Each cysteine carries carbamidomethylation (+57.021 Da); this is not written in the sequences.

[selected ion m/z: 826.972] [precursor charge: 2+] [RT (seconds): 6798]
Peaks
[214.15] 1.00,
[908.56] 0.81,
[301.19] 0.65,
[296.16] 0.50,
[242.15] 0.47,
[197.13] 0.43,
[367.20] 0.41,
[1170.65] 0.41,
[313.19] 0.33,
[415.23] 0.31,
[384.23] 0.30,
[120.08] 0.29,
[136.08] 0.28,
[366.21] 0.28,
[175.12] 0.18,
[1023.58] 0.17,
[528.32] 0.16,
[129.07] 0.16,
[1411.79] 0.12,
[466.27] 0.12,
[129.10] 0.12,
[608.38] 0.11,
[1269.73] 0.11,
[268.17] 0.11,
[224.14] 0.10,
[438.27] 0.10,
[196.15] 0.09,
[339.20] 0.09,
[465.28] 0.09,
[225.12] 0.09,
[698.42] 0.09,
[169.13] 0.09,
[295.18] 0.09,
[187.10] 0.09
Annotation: F immonium (120.08), y1-H2O (129.10), y2-NH3 (187.10), a2 (214.15), b2-H2O (224.14), b2-NH3 (225.12), b2 (242.15), internal PLG (268.17), b3-H2O (295.18), b3-NH3 (296.16), y3 (301.19), b3 (313.19), b4-H2O (366.21), b4-NH3 (367.20), b4 (384.23), y4 (415.23), internal ILNP (438.27), b5-H2O (465.28), b5-NH3 (466.27), y5 (528.32), internal PLGILN (608.38), y7 (698.42), y9 (908.56), y10 (1023.58), y11 (1170.65), y12 (1269.73), y14 (1411.79)
Top hit: QIAAVFDPLGILNPGK (high, 99%)
Modifications: none | Elemental formula: C77H125N19O21 | Share of listed intensity explained: 85% | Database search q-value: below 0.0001 | Observed mass: 1651.929 Da | Order taken from the database: Q1-I2, P8-L9, G10-I11, P14-K16

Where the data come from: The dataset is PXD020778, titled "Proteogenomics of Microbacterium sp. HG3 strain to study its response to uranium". The origin of the sample is Microbacterium sp. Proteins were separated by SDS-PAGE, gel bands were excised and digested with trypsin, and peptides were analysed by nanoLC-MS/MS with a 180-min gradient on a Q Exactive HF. Experimental condition: strain: HG3. Proteolytic enzyme: trypsin. Run on Q Exactive HF.